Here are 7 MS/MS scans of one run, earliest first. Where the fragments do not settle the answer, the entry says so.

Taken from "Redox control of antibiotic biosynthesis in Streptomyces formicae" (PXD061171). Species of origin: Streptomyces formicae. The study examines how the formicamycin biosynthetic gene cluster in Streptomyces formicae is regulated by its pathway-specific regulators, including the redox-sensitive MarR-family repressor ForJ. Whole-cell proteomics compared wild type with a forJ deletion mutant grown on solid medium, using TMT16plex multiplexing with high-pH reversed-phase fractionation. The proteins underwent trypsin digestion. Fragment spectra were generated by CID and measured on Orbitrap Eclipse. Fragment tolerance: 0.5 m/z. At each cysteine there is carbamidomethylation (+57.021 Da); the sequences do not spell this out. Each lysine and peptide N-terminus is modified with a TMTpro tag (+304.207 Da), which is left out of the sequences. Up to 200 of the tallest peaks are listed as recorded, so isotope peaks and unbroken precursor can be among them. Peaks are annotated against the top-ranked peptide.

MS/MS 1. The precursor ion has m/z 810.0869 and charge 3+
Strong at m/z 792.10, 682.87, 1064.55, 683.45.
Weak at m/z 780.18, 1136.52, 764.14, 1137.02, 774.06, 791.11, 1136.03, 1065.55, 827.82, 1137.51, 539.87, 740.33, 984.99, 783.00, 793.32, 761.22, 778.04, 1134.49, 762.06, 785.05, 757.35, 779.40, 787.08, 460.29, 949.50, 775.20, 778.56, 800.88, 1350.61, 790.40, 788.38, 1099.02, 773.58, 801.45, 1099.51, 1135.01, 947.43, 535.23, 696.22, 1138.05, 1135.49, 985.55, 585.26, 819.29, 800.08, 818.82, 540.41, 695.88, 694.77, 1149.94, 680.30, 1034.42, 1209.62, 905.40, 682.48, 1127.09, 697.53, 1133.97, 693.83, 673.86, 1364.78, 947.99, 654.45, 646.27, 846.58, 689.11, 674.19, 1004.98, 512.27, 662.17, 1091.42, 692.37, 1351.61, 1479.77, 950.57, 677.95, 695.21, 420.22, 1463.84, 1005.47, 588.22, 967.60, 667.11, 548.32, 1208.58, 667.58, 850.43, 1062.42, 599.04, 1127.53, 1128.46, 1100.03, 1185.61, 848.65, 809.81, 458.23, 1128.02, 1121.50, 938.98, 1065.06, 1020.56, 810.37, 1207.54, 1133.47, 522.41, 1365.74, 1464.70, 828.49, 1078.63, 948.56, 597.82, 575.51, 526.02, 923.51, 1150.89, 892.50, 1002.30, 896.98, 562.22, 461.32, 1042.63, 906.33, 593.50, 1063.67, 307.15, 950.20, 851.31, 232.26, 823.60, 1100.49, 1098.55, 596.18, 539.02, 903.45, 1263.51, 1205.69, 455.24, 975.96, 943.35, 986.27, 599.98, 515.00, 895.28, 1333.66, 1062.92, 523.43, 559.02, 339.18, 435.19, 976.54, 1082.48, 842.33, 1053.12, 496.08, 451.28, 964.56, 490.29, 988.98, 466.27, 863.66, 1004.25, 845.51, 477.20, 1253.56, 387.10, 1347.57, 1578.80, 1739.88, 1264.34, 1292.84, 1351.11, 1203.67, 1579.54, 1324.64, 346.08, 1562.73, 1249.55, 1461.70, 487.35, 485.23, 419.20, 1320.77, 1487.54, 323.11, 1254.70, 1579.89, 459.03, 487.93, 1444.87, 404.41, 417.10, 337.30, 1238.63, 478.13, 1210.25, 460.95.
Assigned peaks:
460.29: y4
535.23: b2
539.87: y7++
646.27: y6
654.45: y10++
682.87: y11++
740.33: y12++
846.58: y14++
947.43: y16++
949.50: b6
984.99: b14++
1004.98: y17++
1064.55: b7
1099.02: b16++
1350.61: b11
1364.78: y11
1365.74: y11 M+1
1479.77: y12
Proposed peptide: DDTTIVDGGGN[Deamidated]KADVEGR, probability 0.95

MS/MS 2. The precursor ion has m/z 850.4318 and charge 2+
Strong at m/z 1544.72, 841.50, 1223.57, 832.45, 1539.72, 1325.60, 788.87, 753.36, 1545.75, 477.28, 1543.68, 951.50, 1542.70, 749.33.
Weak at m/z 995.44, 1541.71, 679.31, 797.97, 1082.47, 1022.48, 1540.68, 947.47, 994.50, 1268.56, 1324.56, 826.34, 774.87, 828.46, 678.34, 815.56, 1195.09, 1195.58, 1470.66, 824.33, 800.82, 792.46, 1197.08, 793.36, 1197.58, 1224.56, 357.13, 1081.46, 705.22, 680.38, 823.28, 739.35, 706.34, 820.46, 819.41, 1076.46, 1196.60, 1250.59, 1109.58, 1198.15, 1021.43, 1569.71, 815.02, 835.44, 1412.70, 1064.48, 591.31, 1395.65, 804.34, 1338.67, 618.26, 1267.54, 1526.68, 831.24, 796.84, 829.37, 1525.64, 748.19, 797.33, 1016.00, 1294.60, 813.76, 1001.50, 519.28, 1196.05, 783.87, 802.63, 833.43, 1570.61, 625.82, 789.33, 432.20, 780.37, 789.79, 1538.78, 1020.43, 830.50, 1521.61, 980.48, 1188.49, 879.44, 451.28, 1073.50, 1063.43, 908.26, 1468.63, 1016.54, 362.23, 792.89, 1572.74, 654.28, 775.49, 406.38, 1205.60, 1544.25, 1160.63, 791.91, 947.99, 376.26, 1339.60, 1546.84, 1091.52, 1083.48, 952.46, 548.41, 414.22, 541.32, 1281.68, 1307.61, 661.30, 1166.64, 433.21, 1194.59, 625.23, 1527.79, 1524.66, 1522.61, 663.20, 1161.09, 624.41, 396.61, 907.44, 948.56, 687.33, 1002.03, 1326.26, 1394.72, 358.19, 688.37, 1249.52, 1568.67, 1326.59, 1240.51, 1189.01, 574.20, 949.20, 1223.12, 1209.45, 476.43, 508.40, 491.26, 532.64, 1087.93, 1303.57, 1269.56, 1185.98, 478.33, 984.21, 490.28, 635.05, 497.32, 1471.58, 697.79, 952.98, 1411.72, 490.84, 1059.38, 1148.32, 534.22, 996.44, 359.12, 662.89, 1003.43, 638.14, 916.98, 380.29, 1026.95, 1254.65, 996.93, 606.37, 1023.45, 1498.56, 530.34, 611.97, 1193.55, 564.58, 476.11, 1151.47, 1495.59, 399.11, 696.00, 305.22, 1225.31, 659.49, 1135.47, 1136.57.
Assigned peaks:
362.23: b1
376.26: y4
477.28: b2 or y5
534.22: y6
574.20: y7-NH3
591.31: y7
606.37: b3-H2O
624.41: b3
678.34: y8
749.33: y9
753.36: b4
824.33: a5
835.44: b5-NH3
841.50: precursor-H2O++
947.47: y11
951.50: b6
952.46: b6 M+1
994.50: a7
1022.48: b7
1023.45: b7 M+1
1076.46: y12
1091.52: b8-H2O
1109.58: b8
1166.64: b9
1195.58: a10
1223.57: y13
1224.56: y13 M+1
1324.56: b11
1338.67: y14
1339.60: y14 M+1
1411.72: b12
1468.63: b13
1525.64: b14
1526.68: b14 M+1
Proposed peptide: GDFEVVASGGTSGGR, probability 0.99

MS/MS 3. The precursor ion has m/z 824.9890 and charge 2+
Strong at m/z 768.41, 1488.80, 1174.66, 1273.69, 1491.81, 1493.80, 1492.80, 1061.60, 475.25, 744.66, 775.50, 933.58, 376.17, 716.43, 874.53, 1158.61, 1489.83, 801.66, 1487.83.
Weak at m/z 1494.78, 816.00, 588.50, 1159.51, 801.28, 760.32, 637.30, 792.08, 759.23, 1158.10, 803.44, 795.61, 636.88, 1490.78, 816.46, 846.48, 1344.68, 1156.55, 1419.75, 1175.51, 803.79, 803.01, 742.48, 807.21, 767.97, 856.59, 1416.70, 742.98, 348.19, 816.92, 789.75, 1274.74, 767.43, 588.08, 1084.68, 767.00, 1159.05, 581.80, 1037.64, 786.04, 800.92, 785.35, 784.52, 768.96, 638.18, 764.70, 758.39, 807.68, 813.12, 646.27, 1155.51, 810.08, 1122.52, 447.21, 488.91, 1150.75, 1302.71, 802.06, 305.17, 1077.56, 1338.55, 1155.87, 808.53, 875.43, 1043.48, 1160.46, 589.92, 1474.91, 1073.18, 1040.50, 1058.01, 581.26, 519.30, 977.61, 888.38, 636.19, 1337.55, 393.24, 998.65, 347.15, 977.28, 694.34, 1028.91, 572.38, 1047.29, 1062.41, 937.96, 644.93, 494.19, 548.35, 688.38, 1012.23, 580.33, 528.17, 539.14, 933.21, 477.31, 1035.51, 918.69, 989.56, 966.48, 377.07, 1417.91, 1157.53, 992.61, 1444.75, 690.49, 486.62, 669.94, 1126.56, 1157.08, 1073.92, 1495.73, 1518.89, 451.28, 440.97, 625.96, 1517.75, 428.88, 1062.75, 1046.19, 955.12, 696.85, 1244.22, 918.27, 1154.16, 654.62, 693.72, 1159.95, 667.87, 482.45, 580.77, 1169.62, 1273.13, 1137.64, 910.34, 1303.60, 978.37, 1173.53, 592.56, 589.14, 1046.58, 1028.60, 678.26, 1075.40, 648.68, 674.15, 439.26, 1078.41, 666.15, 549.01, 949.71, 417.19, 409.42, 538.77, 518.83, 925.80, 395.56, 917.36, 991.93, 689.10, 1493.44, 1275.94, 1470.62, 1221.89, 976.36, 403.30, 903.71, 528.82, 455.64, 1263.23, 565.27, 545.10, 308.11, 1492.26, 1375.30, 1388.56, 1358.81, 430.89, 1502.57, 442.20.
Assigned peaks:
347.15: y3
348.19: a1
376.17: b1
377.07: b1 M+1
475.25: b2
494.19: y4
565.27: y5
588.08: y11++
588.50: b3
637.30: y12++
716.43: b4
758.39: y7-NH3
775.50: y7
803.44: b5
816.00: precursor-H2O++
846.48: y8
856.59: b6-H2O
874.53: b6
875.43: b6 M+1
933.58: y9
1061.60: y10
1062.41: y10 M+1
1084.68: b8
1156.55: y11-H2O
1174.66: y11
1175.51: y11 M+1
1273.69: y12
1274.74: y12 M+1
1302.71: b10
1303.60: b10 M+1
1474.91: b12
Proposed peptide: AVLQSAPLAFTAR, probability 0.99

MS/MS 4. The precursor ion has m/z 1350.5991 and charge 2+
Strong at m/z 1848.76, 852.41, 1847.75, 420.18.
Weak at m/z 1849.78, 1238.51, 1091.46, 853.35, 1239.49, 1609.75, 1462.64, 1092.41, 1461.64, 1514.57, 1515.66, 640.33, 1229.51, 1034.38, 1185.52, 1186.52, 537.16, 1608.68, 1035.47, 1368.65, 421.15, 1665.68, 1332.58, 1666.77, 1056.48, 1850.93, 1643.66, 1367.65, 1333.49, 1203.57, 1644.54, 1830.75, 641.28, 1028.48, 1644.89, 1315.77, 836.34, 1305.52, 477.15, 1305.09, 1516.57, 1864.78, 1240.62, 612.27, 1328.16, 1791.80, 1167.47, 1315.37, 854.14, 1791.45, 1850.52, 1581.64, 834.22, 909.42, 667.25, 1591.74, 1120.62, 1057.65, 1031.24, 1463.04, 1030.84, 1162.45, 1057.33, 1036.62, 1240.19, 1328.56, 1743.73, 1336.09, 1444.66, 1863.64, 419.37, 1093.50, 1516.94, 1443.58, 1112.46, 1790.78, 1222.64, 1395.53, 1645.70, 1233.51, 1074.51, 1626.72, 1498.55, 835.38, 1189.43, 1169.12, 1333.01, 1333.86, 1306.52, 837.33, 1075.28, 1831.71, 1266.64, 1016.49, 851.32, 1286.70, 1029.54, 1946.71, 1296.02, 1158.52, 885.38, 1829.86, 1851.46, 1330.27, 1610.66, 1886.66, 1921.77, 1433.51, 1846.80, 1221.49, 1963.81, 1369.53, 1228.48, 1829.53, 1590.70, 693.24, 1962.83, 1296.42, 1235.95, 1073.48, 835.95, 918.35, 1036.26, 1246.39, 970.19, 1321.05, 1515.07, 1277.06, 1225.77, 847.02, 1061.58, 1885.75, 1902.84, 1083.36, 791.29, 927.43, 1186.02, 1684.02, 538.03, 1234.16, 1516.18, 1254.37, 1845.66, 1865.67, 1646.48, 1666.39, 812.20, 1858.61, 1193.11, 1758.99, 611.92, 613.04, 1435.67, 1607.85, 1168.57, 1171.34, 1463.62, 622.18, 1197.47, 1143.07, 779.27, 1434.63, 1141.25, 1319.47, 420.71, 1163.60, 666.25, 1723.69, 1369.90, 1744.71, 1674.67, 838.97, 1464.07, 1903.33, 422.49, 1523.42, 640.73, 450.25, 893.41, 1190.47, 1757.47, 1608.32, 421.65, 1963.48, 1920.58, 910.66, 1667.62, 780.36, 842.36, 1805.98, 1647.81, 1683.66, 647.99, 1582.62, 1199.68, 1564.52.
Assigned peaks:
420.18: b1
477.15: b2
537.16: y4
538.03: y4 M+1
612.27: a3
640.33: b3
836.34: y7
837.33: y7 M+1
852.41: b5
853.35: b5 M+1
1028.48: a7
1034.38: y9
1035.47: y9 M+1
1056.48: b7
1057.33: b7 M+1
1091.46: y10
1092.41: y10 M+1
1167.47: b8-H2O
1168.57: b8-H2O M+1
1185.52: b8
1238.51: y11
1239.49: y11 M+1
1332.58: b9
1367.65: y12
1461.64: b10
1462.64: b10 M+1
1514.57: y13
1608.68: b11
1643.66: y14
1644.54: y14 M+1
1665.68: b12
1830.75: y16-NH3
1831.71: y16-NH3 M+1
1847.75: y16
Proposed peptide: N[Deamidated]GYPDGFEFEFGPTGLESCDR as its M+1 isotope, probability 0.90

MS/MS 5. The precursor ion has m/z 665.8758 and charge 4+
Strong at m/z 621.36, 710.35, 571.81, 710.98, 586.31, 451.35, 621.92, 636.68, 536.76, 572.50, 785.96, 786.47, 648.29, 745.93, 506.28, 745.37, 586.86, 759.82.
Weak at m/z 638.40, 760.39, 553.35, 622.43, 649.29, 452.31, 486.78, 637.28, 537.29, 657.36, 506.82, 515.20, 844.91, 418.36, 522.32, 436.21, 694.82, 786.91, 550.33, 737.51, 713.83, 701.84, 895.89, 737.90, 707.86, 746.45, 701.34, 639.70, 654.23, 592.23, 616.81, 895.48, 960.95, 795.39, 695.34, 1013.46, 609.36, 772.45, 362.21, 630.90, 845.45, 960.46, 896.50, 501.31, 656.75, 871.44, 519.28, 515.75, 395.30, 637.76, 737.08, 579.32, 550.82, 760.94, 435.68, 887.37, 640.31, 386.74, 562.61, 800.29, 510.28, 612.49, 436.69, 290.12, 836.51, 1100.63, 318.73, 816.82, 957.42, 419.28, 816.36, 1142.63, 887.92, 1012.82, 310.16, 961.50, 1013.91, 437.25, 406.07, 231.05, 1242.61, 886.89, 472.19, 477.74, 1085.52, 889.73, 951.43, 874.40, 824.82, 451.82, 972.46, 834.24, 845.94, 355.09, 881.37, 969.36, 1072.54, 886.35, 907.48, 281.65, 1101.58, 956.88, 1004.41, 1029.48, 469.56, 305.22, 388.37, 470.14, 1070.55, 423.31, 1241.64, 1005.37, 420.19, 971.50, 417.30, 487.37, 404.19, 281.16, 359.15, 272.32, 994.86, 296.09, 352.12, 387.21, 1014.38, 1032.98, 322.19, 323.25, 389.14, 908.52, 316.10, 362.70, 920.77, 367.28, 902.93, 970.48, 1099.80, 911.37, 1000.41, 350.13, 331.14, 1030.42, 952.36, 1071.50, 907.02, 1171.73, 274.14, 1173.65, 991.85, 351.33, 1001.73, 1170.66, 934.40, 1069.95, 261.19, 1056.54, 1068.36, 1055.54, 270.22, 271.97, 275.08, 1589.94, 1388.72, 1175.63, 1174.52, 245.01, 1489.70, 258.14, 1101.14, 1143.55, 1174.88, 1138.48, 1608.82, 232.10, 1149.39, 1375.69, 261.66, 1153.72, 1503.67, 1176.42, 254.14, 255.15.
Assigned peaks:
418.36: b1
419.28: b1 M+1
436.21: y5++ or b5++
451.35: y1
536.76: y7++
571.81: b8++
579.32: y2
586.31: y8++
621.36: b9++
637.28: y9++
694.82: b10++
701.34: y10-H2O++
710.35: y10++
745.37: b11++
759.82: y11++
772.45: b4
785.96: b12-H2O++
795.39: b12++
844.91: y13++
871.44: b5
895.48: y14++
957.42: y6
972.46: b6
1013.46: b16++
1029.48: b7
1030.42: b7 M+1
1072.54: y7
1142.63: b8
1143.55: b8 M+1
1241.64: b9
Proposed peptide: IPQEVTGLVFTVN[Deamidated]SFSGQK, probability 0.95

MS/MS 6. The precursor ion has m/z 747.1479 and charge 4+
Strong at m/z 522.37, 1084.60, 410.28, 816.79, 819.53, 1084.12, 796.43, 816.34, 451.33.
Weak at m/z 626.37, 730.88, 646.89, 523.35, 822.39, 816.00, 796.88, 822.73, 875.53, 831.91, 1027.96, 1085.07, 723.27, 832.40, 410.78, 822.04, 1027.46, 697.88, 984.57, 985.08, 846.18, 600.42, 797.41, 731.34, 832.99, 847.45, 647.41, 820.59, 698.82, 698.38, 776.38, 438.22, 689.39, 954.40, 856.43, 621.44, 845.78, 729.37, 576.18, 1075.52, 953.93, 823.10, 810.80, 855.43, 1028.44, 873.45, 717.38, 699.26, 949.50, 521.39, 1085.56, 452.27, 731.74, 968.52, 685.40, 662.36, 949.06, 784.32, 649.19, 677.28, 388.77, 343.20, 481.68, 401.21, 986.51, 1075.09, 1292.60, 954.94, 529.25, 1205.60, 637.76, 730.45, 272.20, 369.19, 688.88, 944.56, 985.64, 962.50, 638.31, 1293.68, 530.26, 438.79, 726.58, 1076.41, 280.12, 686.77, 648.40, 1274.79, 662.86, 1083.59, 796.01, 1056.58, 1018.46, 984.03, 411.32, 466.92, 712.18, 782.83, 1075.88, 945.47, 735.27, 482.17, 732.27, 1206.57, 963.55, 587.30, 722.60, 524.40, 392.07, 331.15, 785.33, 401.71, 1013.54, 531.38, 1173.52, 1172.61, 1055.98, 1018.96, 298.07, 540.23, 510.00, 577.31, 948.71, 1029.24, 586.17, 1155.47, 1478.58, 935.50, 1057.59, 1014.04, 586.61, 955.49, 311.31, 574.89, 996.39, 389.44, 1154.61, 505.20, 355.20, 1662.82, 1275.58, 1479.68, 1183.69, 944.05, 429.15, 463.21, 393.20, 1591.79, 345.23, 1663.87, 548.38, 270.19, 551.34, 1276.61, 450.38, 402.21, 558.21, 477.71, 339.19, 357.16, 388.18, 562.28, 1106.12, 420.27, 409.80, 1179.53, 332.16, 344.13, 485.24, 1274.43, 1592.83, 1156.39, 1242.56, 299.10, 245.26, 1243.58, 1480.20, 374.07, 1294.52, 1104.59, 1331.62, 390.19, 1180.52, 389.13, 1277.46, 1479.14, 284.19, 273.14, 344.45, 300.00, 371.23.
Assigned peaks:
410.28: y5++
451.33: y1
452.27: y1 M+1
522.37: y2
523.35: y2 M+1
621.44: y3
646.89: b10++
677.28: b4
697.88: y10++
722.60: y4
730.88: b11-H2O++
776.38: b5
796.43: b12++
819.53: y5
820.59: y5 M+1
831.91: b13++
847.45: y12++ or a6
875.53: b6
962.50: b7
963.55: b7 M+1
1027.96: b16++
1084.12: b17++
1205.60: b9
1206.57: b9 M+1
1292.60: b10
1293.68: b10 M+1
Proposed peptide: N[Deamidated]AADVVSDQSWLADEFIPTVAK, probability 0.95

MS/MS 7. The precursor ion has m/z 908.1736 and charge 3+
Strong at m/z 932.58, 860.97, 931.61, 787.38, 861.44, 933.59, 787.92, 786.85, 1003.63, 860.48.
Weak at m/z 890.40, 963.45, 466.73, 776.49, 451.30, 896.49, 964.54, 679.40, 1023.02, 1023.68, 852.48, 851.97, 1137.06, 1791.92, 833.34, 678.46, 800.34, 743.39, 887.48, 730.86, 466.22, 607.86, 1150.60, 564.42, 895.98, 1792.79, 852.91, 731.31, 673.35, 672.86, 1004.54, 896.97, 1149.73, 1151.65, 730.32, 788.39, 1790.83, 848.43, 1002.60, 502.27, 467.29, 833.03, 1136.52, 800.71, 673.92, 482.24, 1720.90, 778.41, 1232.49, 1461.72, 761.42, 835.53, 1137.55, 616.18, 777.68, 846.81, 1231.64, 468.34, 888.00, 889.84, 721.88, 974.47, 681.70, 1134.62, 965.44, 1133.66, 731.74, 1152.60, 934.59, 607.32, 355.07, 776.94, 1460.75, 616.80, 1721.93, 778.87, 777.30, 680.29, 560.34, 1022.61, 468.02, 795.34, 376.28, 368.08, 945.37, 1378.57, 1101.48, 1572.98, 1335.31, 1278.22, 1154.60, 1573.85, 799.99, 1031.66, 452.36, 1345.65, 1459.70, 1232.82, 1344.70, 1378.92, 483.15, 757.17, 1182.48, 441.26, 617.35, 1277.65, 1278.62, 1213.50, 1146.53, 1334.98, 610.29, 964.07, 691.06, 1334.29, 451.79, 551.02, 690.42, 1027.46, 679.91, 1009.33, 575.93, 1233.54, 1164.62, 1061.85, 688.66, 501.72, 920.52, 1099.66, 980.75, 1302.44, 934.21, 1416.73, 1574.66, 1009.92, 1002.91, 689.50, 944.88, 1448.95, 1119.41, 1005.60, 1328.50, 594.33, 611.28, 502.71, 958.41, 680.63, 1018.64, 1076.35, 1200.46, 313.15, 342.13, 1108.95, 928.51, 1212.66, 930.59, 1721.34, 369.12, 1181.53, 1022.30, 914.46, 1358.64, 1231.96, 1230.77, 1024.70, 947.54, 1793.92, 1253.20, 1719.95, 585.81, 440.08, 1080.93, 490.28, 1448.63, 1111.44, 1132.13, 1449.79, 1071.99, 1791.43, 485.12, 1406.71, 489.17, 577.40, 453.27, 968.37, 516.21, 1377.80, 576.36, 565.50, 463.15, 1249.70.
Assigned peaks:
376.28: b1
451.30: y1
466.22: y6++
564.42: y2
565.50: y2 M+1
610.29: b3
673.35: b10++
678.46: y3
679.40: b4-H2O
730.86: b11++
787.38: b12++
851.97: b13-H2O++
860.97: b13++
887.48: b14-H2O++
896.49: b14++
931.61: y6
1002.60: y7
1023.02: b17++
1119.41: b8
1137.06: b19++
1149.73: y8
1232.49: b9
1345.65: b10
1377.80: y10
1460.75: b11
1720.90: b13
1791.92: b14
1792.79: b14 M+1
Proposed peptide: ASFSN[Deamidated]YGSILDIFAPGVNIK, probability 0.45 / ASFSNYGSILDIFAPGVN[Deamidated]IK, probability 0.30
These differ only in where the modification sits.